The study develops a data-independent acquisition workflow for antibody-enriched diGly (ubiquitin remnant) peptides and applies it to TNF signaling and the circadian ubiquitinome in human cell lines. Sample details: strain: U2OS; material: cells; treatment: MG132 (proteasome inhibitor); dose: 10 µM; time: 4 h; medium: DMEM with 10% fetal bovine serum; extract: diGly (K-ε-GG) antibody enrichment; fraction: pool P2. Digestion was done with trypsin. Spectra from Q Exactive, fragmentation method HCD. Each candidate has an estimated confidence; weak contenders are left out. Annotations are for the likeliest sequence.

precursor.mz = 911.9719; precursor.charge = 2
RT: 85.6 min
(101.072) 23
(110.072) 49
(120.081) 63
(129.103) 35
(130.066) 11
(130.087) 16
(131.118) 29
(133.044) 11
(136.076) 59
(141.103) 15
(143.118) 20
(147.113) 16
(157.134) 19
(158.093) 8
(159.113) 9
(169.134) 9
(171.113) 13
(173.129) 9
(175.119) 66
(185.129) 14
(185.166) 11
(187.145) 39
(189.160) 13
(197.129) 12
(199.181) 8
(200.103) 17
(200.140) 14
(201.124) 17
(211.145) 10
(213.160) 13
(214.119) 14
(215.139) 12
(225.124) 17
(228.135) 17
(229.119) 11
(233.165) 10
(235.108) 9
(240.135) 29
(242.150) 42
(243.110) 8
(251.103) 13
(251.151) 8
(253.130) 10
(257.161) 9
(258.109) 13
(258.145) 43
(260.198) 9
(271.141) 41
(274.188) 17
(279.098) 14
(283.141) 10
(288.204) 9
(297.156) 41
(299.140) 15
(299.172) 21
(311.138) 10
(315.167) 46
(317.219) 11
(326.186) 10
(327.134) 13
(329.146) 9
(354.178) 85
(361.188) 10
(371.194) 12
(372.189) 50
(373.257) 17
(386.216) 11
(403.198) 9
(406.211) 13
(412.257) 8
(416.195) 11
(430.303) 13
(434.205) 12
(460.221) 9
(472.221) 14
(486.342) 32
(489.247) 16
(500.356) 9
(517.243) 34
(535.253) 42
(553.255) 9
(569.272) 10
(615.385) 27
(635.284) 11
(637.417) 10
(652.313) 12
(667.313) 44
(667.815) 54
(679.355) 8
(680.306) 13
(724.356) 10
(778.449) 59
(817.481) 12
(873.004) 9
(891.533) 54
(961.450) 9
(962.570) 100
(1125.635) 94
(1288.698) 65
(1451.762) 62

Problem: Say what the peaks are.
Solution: 175.119: y1 | 274.188: y2 | 373.257: y3 | 486.342: y4 | 615.385: y5 | 778.449: y6 | 891.533: y7 | 962.570: y8 | 1125.635: y9 | 1288.698: y10 | 1451.762: y11 | 372.189: b2 | 535.253: b3 | 158.093: y1-NH3 | 257.161: y2-NH3 | 354.178: b2-H2O | 517.243: b3-H2O | 680.306: b4-H2O | 569.272: int. K[GG]YY | 136.076: imm Y

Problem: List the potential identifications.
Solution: EK[GG]YYYALYELVVR
Assignment confidence: 99%
Alternative assignments: n/a

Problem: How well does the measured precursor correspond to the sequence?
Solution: Calculation gives m/z 911.9723, hence an error of -0.5 ppm.

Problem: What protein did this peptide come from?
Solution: Laminin subunit beta-2 (LAMB2, P55268), residues 268 to 280.

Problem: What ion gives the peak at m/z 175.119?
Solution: You are looking at y1 at m/z 175.119, which corresponds to the last residue (R), charge 1+.